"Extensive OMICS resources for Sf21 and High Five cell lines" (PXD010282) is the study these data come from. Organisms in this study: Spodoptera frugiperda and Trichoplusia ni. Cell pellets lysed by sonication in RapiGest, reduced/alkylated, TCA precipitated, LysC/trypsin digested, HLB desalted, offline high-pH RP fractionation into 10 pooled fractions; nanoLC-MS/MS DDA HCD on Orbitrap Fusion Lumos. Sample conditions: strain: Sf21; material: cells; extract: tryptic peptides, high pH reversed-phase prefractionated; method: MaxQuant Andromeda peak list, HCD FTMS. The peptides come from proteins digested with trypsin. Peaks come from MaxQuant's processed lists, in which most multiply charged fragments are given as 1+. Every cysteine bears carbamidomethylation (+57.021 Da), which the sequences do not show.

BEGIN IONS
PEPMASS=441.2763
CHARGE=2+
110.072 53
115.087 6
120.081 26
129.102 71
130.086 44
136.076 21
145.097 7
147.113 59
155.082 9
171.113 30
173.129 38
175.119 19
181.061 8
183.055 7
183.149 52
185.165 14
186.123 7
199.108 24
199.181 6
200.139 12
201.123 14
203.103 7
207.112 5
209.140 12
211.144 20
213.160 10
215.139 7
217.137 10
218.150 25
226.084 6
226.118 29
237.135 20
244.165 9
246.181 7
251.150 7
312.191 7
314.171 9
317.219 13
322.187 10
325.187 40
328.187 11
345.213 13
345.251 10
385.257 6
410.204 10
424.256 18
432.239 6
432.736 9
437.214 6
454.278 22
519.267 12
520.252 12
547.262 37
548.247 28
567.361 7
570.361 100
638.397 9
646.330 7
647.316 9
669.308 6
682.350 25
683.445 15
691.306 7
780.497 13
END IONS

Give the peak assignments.
y1 at 147.113 | y2 at 246.181 | y3 at 345.251 | y5 at 570.361 | y6 at 683.445 | y7 at 780.497 | b2 at 199.108 | b3 at 312.191 | y1-H2O at 129.102 | y1-NH3 at 130.086 | a2 at 171.113 | internal PQV at 325.187 | internal PQVV at 424.256

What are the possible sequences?
TPLPQVVK
Confidence in the match: 99%
Alternatives: none